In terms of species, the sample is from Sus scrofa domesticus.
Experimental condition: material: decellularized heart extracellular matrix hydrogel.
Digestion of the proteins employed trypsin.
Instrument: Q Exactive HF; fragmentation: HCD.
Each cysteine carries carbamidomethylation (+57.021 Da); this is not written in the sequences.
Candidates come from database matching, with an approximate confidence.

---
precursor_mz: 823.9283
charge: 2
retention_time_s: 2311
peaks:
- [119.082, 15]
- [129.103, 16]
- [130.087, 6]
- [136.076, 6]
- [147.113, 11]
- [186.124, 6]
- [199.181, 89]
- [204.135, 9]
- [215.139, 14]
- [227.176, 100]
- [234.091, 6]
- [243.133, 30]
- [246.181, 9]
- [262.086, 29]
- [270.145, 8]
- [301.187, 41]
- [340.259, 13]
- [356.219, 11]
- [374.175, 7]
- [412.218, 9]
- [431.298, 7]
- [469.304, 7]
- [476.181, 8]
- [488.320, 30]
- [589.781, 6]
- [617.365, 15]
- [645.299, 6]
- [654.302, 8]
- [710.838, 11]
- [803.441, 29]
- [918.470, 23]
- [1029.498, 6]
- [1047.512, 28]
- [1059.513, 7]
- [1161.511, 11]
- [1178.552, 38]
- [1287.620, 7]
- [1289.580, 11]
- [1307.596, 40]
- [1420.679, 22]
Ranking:
  LLIEMEDWEGGKVK (99%)
Modified residues: none; Molecular formula: C74H119N17O23S; Monoisotopic mass: 1645.8385 Da; Bonds covered: 11 of 13; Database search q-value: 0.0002; Measured neutral mass: 1645.842 Da
Ion assignments:
y1 147.113
y2 246.181
y4 431.298
y5 488.320
y6 617.365
y7 803.441
y8 918.470
y9 1047.512
y10 1178.552
y10^2+ 589.781
y11 1307.596
y11^2+ 654.302
y12 1420.679
y12^2+ 710.838
b2 227.176
b3 340.259
b4 469.304
y1-H2O 129.103
y1-NH3 130.087
y9-H2O 1029.498
y11-H2O 1289.580
y11-H2O^2+ 645.299
a2 199.181
int GK 186.124
int IE-CO 215.139
int IE 243.133
int LIE 356.219
int IEM 374.175
Probably mixed in: TCVDINECLLEPGK/2 at m/z 824.39, with y2 204.135, b2 262.086, y3 301.187, b4 476.181, y9 1059.513, y11 1287.620